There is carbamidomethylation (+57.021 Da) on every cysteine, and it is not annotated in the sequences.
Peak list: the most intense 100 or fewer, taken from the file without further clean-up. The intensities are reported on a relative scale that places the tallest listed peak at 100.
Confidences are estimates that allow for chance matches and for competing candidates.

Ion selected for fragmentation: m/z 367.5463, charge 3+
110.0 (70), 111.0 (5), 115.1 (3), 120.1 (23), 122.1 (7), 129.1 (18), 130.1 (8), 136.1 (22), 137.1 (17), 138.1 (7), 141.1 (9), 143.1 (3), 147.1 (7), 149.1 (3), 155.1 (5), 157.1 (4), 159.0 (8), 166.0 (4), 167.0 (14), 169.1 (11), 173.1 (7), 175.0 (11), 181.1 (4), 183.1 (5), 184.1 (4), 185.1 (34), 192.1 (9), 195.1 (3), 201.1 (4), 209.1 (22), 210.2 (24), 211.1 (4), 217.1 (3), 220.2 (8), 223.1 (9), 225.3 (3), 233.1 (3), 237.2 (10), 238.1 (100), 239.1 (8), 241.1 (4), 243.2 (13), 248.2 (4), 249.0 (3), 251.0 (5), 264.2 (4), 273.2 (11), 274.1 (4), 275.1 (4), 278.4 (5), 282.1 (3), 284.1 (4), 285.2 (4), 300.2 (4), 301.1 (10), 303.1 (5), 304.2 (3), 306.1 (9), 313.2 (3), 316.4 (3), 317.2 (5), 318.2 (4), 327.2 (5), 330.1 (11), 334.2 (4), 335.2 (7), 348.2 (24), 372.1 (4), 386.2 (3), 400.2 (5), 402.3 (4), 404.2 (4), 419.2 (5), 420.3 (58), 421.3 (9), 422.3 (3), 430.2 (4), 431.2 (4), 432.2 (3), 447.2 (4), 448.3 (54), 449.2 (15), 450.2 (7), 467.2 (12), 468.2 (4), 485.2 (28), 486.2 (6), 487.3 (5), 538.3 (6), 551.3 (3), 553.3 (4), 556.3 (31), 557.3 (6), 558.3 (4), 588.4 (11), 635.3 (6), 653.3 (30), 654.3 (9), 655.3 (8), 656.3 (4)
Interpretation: R(+10)APLPAHYR(+10) (0.99)
Mods: a heavy SILAC label on R1 and a heavy SILAC label on R9
Monoisotopic mass: 1099.6154 Da
Mass error: +1.5 ppm
Intensity explained: 47%
Source protein: Glucocorticoid-induced transcript 1 protein (GLCCI1, Q86VQ1)
Location: 331-339
Organism: Homo sapiens
Neutral mass: 1099.617 Da
Peak identities:
ion	m/z
y1	185.1
y2	348.2
y3	485.2
y3++	243.2
y4	556.3
y5	653.3
b2	238.1
b3	335.2
b4	448.3
b5++	273.2
b2-H2O	220.2
a2	210.2
immonium H	110.0
immonium Y	136.1
b4 iso1	449.2
y3 iso1	486.2
y4 iso1	557.3
y5 iso1	654.3

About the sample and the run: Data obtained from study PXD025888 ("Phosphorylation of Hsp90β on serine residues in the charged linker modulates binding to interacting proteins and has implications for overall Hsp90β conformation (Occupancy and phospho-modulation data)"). Species: Homo sapiens. The spectra were recorded on Orbitrap Fusion. The fragment scans are low resolution (about ±0.5 m/z).